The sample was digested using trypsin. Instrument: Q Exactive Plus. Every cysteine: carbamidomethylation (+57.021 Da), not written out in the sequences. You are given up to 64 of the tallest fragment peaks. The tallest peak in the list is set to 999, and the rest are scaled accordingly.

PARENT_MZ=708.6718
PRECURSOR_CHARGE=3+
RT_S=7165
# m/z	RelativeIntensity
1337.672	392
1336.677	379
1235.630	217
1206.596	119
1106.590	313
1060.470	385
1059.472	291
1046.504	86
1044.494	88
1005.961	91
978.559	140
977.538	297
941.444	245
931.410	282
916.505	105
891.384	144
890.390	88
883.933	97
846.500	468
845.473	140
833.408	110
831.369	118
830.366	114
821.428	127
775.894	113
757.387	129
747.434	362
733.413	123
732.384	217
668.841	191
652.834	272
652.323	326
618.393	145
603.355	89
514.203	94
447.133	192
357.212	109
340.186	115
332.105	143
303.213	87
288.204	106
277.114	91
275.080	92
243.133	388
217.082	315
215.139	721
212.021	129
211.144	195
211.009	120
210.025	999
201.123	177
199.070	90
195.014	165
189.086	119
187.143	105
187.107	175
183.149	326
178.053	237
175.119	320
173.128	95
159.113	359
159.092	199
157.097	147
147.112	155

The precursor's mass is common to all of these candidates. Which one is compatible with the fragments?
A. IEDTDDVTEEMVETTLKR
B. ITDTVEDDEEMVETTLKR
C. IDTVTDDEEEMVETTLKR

The answer is A, IEDTDDVTEEMVETTLKR. Ion types: b and y; matched: 16 for A, 10 for B and 9 for C.

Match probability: 0.99
Identified fragments: y1 (175.12); y2 (303.21); y5 (618.39); y6 (747.43); y7 (846.50); y8 (977.54); y9 (1106.59); y10 (1235.63); y11 (1336.68); y11++ (668.84); y13++ (775.89); y14++ (833.41); y15++ (883.93); y16++ (941.44); y17++ (1005.96); b2 (243.13); a2 (215.14); int(DTDD) (447.13); y11 M+1 (1337.67)